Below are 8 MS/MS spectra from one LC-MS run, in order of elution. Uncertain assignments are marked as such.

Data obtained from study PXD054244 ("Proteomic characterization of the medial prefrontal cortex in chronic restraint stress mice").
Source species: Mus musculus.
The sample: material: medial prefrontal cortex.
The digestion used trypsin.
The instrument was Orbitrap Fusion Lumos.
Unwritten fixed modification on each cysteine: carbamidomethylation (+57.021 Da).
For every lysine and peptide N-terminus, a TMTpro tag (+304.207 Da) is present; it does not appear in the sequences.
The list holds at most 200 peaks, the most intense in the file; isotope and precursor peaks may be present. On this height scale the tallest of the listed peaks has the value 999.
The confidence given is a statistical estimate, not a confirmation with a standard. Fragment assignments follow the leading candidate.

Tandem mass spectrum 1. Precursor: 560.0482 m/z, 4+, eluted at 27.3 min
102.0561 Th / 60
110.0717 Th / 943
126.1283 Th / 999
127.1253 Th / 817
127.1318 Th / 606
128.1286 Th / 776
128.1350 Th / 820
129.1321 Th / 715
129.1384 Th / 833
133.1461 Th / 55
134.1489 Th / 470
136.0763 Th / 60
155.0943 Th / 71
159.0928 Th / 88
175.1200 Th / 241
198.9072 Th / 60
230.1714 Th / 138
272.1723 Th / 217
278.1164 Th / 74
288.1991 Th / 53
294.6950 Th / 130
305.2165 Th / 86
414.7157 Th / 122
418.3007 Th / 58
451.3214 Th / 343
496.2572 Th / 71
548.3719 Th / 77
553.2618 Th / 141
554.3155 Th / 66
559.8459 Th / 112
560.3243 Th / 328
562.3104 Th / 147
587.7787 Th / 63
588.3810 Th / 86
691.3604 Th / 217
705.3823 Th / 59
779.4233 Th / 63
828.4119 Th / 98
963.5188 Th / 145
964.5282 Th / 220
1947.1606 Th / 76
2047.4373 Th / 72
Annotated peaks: 451.3214: y1; 588.3810: y2; 294.6950: y2 2+; 705.3823: y9 2+; 562.3104: b3; 691.3604: b4; 828.4119: b5; 414.7157: b5 2+; 553.2618: b7 2+; 278.1164: internal YN; 102.0561: immonium E; 110.0717: immonium H; 136.0763: immonium Y; 305.2165: whole tag; 126.1283: reporter ion; 127.1253: reporter ion; 127.1318: reporter ion; 128.1286: reporter ion; 128.1350: reporter ion; 129.1321: reporter ion; 129.1384: reporter ion; 133.1461: reporter ion; 134.1489: reporter ion
Possible identities:
1. AGEEHYNCISALHK - fairly confident, 90%
Modifications: only the fixed ones; Theoretical neutral mass: 2236.1556 Da; Bond coverage: 6 of 13; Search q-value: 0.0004; Protein's organism: Mus musculus; Stretches of unproven order: A1-E3, Y6-N7, C8-L12

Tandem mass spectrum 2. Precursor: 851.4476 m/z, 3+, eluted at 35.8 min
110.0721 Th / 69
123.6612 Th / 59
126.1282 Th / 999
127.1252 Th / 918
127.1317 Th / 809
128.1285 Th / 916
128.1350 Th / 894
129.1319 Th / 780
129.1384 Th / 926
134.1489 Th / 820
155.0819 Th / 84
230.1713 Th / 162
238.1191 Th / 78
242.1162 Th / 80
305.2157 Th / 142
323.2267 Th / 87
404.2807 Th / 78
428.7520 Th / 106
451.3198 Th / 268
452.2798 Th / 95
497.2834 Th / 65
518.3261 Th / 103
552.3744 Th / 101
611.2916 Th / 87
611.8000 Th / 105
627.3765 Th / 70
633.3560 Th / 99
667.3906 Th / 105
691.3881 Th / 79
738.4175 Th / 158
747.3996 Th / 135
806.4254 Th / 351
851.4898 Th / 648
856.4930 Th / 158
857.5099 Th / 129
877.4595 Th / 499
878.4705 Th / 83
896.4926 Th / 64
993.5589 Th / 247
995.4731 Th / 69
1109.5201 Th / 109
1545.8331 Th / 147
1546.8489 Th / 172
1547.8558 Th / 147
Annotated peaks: 451.3198: y1; 552.3744: y2; 667.3906: y3; 896.4926: y5; 993.5589: y6; 497.2834: y6 2+; 691.3881: b4; 806.4254: b5; 877.4595: b6; 155.0819: internal PG; 242.1162: internal SPG; 305.2157: whole tag; 126.1282: reporter ion; 127.1252: reporter ion; 127.1317: reporter ion; 128.1285: reporter ion; 128.1350: reporter ion; 129.1319: reporter ion; 129.1384: reporter ion; 134.1489: reporter ion; 878.4705: b6 13C
Possible identities:
1. ADSLDAPCASPGLPTQDTK - fairly confident, 90%
Modifications: only the fixed ones; Theoretical neutral mass: 2551.3085 Da; Bond coverage: 8 of 18; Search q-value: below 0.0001; Stretches of unproven order: A1-L4, P7-L13, T15-Q16

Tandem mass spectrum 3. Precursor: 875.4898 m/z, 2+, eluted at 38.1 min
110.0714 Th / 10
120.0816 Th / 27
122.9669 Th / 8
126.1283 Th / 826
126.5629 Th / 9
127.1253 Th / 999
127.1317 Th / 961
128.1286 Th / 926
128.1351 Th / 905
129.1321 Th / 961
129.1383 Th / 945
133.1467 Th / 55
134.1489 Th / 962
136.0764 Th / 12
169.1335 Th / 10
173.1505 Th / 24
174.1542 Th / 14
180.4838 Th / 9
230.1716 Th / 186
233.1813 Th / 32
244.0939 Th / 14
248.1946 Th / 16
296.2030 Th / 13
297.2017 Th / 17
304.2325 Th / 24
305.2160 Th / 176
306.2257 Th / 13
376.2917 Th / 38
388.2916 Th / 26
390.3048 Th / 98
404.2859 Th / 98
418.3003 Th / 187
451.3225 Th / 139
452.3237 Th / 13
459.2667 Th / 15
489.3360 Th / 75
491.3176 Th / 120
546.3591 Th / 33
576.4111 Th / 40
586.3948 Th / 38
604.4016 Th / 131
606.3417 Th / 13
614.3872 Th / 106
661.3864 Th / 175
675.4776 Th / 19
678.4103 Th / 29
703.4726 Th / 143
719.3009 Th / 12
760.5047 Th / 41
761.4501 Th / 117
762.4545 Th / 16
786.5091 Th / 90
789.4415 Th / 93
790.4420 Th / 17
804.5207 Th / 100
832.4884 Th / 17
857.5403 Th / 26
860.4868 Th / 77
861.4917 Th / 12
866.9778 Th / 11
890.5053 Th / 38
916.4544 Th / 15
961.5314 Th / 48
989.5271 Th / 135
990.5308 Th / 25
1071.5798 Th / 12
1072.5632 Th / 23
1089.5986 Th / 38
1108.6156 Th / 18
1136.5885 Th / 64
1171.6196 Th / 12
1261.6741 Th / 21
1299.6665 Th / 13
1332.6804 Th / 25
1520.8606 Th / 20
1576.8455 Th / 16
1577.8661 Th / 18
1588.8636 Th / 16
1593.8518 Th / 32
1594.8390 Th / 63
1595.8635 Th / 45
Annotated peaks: 451.3225: y1; 614.3872: y2; 761.4501: y3; 890.5053: y4; 961.5314: y5; 1089.5986: y6; 1332.6804: y9; 418.3003: b1; 489.3360: b2; 546.3591: b3; 661.3864: b4; 789.4415: b5; 860.4868: b6; 989.5271: b7; 1136.5885: b8; 1299.6665: b9; 1071.5798: y6-H2O; 1072.5632: y6-NH3; 390.3048: a1; 832.4884: a6; 866.9778: precursor-NH3 2+; 244.0939: internal DQ; 120.0816: immonium F; 136.0764: immonium Y; 305.2160: whole tag; 126.1283: reporter ion; 127.1253: reporter ion; 127.1317: reporter ion; 128.1286: reporter ion; 128.1351: reporter ion; 129.1321: reporter ion; 129.1383: reporter ion; 133.1467: reporter ion; 134.1489: reporter ion; 452.3237: y1 13C; 762.4545: y3 13C; 790.4420: b5 13C; 861.4917: b6 13C; 990.5308: b7 13C
Possible identities:
1. LAGDQAEFYK - confident, 99%
Modifications: only the fixed ones; Theoretical neutral mass: 1748.9594 Da; Bond coverage: 9 of 9; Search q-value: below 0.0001; Protein's organism: Mus musculus; Stretches of unproven order: none

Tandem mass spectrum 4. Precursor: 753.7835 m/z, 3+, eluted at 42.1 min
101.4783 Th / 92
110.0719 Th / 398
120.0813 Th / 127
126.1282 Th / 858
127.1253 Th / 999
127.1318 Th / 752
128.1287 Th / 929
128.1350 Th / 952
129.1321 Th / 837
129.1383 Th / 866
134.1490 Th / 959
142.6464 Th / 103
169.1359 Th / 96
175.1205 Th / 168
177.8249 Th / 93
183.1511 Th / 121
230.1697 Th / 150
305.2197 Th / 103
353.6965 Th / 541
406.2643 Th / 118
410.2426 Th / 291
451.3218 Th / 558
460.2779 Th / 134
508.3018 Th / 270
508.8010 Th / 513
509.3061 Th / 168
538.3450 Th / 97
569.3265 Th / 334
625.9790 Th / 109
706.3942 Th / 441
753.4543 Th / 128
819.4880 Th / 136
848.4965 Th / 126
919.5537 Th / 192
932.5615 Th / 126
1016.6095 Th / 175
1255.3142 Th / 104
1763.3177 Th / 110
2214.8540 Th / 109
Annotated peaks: 451.3218: y1; 919.5537: y5; 460.2779: y5 2+; 1016.6095: y6; 508.8010: y6 2+; 406.2643: b1; 569.3265: b2; 706.3942: b3; 353.6965: b3 2+; 819.4880: b4; 410.2426: b4 2+; 932.5615: b5; 508.3018: b6-H2O 2+; 110.0719: immonium H; 126.1282: reporter ion; 127.1253: reporter ion; 127.1318: reporter ion; 128.1287: reporter ion; 128.1350: reporter ion; 129.1321: reporter ion; 129.1383: reporter ion; 134.1490: reporter ion; 509.3061: y6 2+ 13C
Possible identities:
1. TYHILTPLPPEELK - confident, 99%
Modifications: only the fixed ones; Theoretical neutral mass: 2258.3172 Da; Bond coverage: 8 of 13; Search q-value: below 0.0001; Protein's organism: Mus musculus; Stretches of unproven order: T6-L8, P10-L13

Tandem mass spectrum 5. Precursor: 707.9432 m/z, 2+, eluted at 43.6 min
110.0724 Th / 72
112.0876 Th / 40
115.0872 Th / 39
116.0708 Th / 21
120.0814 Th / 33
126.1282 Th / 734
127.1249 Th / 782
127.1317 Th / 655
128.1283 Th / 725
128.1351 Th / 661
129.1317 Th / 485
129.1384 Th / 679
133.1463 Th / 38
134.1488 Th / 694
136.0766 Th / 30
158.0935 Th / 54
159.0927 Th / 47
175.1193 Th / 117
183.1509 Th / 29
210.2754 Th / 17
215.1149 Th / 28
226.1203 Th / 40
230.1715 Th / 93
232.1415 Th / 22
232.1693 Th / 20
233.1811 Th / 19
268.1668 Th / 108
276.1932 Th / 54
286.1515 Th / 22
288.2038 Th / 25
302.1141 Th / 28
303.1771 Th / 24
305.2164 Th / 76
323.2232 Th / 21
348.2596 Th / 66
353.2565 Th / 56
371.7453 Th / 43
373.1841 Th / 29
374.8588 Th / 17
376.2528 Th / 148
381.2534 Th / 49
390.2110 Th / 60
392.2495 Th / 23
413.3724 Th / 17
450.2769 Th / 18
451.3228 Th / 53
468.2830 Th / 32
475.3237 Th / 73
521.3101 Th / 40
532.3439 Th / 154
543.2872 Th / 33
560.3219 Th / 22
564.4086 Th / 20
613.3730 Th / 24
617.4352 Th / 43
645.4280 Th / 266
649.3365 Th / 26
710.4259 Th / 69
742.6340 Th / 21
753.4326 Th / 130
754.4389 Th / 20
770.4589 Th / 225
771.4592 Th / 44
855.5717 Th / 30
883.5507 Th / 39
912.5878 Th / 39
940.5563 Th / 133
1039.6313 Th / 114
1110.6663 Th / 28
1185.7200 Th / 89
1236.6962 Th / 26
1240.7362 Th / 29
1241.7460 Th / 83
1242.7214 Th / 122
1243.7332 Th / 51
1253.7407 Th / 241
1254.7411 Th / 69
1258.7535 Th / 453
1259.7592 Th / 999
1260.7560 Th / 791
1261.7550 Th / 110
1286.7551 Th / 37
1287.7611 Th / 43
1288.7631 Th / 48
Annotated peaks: 175.1193: y1; 232.1415: y2; 303.1771: y3; 390.2110: y4; 560.3219: y6; 770.4589: y8; 883.5507: y9; 940.5563: y10; 1039.6313: y11; 376.2528: b1; 475.3237: b2; 532.3439: b3; 645.4280: b4; 855.5717: b6; 912.5878: b7; 158.0935: y1-NH3; 215.1149: y2-NH3; 286.1515: y3-NH3; 373.1841: y4-NH3; 543.2872: y6-NH3; 753.4326: y8-NH3; 348.2596: a1; 617.4352: a4; 268.1668: internal GLP; 381.2534: internal GLPL; 468.2830: internal PLGLS; 112.0876: immonium R-NH3; 305.2164: whole tag; 126.1282: reporter ion; 127.1249: reporter ion; 127.1317: reporter ion; 128.1283: reporter ion; 128.1351: reporter ion; 129.1317: reporter ion; 129.1384: reporter ion; 133.1463: reporter ion; 134.1488: reporter ion; 754.4389: y8-NH3 13C; 771.4592: y8 13C
Possible identities:
1. AVGLPLGLSAGR - confident, 99%
Modifications: only the fixed ones; Theoretical neutral mass: 1413.8628 Da; Bond coverage: 10 of 11; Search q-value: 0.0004; Protein's organism: Mus musculus; Stretches of unproven order: P5-L6

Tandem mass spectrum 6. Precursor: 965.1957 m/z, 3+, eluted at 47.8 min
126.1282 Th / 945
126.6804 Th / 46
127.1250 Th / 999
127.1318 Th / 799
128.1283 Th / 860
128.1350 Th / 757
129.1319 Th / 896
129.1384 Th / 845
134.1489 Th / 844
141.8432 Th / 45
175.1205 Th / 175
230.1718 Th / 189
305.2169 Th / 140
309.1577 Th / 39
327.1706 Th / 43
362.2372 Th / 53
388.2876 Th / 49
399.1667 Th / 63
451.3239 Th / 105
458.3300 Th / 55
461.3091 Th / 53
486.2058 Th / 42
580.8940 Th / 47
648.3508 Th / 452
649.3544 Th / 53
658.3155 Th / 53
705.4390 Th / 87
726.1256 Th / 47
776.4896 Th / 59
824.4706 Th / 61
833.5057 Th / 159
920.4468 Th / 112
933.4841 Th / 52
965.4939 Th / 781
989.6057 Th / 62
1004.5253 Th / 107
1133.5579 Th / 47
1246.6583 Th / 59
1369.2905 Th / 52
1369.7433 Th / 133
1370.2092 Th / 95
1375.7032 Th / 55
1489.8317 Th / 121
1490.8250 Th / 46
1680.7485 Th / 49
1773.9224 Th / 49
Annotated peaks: 175.1205: y1; 648.3508: y6; 933.4841: y9; 1004.5253: y10; 1133.5579: y11; 1246.6583: y12; 1375.7032: y13; 362.2372: b1; 461.3091: b2; 580.8940: b6 2+; 824.4706: b10 2+; 305.2169: whole tag; 126.1282: reporter ion; 127.1250: reporter ion; 127.1318: reporter ion; 128.1283: reporter ion; 128.1350: reporter ion; 129.1319: reporter ion; 129.1384: reporter ion; 134.1489: reporter ion; 649.3544: y6 13C
Possible identities:
1. GVGPIKENDEIEAGIDGVVSMR - fairly confident, 90%
Modifications: only the fixed ones; Theoretical neutral mass: 2892.5512 Da; Bond coverage: 10 of 21; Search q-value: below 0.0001; Protein's organism: Mus musculus; Stretches of unproven order: G3-K6, E7-D9, G14-D16, G17-M21

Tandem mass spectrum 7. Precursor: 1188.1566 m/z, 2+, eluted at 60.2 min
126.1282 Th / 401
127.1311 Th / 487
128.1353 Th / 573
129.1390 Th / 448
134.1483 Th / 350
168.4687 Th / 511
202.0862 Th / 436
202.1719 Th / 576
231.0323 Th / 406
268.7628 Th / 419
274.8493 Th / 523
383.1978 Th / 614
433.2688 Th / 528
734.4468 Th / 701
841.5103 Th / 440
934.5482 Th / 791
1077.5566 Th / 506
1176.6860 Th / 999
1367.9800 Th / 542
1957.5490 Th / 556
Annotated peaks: 433.2688: b1; 734.4468: b4; 934.5482: b6; 1176.6860: b8; 126.1282: reporter ion; 127.1311: reporter ion; 128.1353: reporter ion; 129.1390: reporter ion; 134.1483: reporter ion
Possible identities:
1. QITSISIEPGVEVEVTIADA - tentative, 60%
2. something else - tentative, 40%

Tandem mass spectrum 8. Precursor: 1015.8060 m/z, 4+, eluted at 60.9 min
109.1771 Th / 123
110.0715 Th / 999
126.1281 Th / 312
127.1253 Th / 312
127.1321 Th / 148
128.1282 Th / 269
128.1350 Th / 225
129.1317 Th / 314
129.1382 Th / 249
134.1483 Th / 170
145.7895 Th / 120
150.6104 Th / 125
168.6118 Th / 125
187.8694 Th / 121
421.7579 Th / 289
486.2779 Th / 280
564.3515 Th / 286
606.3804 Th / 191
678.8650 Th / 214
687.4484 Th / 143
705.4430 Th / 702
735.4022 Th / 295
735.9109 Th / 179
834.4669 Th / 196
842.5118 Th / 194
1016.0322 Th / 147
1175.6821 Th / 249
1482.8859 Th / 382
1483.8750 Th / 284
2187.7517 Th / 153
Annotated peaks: 564.3515: y4; 1175.6821: y10; 1482.8859: y13; 606.3804: b3; 705.4430: b4; 842.5118: b5; 421.7579: b5 2+; 486.2779: b6 2+; 678.8650: b10 2+; 735.4022: b11 2+; 834.4669: b13 2+; 687.4484: b4-H2O; 110.0715: immonium H; 126.1281: reporter ion; 127.1253: reporter ion; 127.1321: reporter ion; 128.1282: reporter ion; 128.1350: reporter ion; 129.1317: reporter ion; 129.1382: reporter ion; 134.1483: reporter ion
Possible identities:
1. LSTVHEPSSNLVVLEWEHSEPPIGVQIVDYLIR - fairly confident, 90%
Modifications: only the fixed ones; Theoretical neutral mass: 4059.1642 Da; Bond coverage: 10 of 32; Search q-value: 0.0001; Protein's organism: Mus musculus; Stretches of unproven order: L1-T3, P7-N10, L14-E20, P21-I23, G24-D29, Y30-R33